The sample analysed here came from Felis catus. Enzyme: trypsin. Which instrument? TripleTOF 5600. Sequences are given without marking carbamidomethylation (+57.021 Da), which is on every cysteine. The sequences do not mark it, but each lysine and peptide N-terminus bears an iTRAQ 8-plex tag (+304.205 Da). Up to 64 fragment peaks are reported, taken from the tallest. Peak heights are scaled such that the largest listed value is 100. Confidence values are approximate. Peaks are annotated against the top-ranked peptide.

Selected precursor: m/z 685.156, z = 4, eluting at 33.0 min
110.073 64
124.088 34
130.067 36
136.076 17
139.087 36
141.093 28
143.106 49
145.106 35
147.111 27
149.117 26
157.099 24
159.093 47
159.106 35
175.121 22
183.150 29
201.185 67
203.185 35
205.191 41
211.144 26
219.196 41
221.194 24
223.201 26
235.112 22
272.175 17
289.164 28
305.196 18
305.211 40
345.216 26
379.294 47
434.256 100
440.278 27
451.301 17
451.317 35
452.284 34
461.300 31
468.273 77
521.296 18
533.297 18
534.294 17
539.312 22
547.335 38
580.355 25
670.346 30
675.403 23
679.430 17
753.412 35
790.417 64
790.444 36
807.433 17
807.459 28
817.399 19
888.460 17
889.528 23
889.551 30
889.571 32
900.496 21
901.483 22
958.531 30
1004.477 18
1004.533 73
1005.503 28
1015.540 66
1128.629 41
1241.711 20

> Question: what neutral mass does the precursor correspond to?
2736.595 Da. Working: subtract the proton mass 1.00728 from the m/z, then multiply by 4.

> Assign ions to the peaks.
y1 +K: 451.32
y2 +E: 580.36
y3 +V: 679.43
y5 +PL: 889.57
b1 +E: 434.26
b2 +L: 547.34
b3 +Q: 675.40
b4 +D: 790.42
b6 +VD: 1004.53
cleaved tag: 305.21

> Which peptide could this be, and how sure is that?
ELQDVDLAEVKPLVEK
How sure: secure
Alternative assignments: none in contention

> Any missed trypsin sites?
No site was missed.